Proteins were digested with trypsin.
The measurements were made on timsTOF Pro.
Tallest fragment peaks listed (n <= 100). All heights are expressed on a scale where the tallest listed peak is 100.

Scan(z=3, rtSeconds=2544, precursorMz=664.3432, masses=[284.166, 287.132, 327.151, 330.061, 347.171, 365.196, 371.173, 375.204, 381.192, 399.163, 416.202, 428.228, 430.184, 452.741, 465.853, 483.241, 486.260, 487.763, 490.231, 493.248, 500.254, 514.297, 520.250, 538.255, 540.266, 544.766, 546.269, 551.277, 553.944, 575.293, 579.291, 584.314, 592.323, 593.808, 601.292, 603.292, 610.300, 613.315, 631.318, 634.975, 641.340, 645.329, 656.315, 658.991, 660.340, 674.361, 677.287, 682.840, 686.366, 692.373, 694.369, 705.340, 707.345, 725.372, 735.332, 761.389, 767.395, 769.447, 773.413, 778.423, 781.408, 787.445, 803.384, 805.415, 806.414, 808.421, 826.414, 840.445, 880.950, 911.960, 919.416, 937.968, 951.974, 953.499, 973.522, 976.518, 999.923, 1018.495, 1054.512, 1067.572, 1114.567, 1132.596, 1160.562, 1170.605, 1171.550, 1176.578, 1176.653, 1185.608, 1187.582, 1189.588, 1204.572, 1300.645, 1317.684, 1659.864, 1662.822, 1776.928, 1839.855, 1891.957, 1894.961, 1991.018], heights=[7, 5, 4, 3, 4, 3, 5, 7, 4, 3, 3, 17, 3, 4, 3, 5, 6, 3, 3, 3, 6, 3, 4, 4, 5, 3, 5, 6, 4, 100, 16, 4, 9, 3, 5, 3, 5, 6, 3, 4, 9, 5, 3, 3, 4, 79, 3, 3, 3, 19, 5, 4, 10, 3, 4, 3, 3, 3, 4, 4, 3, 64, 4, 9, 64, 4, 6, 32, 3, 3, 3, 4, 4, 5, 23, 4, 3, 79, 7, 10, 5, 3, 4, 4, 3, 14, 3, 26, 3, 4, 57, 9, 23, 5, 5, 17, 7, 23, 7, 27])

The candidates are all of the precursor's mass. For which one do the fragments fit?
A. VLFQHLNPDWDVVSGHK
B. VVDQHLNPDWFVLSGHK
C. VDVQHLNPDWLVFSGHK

Candidate C. The matched b and y ions number 2 for A, 10 for B and 13 for C.

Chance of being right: 99%
Assignments:
428.228	y4
575.293	y5
674.361	y6
787.445	y7
973.522	y8
1185.608	y10
1776.928	y15
1891.957	y16
631.318	y16+++
579.291	b5
692.373	b6
806.414	b7
1018.495	b9
1204.572	b10
769.447	y7-H2O
937.968	y16-NH3++
1300.645	b11-NH3
778.423	a7
1176.578	a10
1991.018	precursor
365.196	internal-VQH
399.163	internal-PDW
493.248	internal-QHLN